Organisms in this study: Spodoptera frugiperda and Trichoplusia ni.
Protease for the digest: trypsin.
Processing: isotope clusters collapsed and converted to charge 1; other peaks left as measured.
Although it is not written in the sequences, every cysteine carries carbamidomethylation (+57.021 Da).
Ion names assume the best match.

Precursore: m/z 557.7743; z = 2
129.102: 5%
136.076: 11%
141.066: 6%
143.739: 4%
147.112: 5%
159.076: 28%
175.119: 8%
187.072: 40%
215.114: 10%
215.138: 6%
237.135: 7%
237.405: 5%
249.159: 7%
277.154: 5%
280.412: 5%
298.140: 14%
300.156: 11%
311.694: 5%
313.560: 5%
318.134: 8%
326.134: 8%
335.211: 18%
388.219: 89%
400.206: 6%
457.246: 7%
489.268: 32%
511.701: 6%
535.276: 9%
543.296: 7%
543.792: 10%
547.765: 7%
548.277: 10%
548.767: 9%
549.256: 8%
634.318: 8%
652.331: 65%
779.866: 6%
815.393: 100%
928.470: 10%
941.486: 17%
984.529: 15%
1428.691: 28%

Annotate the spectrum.
815.393: y_7
388.219: y_4
652.331: y_6
187.072: b_2
489.268: y_5
159.076: a_2
136.076: Y immonium
300.156: b_3
928.470: y_8
548.767: prec-H2O^2+
634.318: y_6-H2O
549.256: prec-NH3^2+
249.159: internal-IY-CO
147.112: y_1
277.154: internal-IY
129.102: y_1-H2O

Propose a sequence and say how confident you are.
GEIYYTPSGK, firm

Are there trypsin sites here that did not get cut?
None present.

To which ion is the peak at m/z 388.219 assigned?
m/z 388.219 is identified as y_4, representing the last 4 residues (PSGK), charge 1+.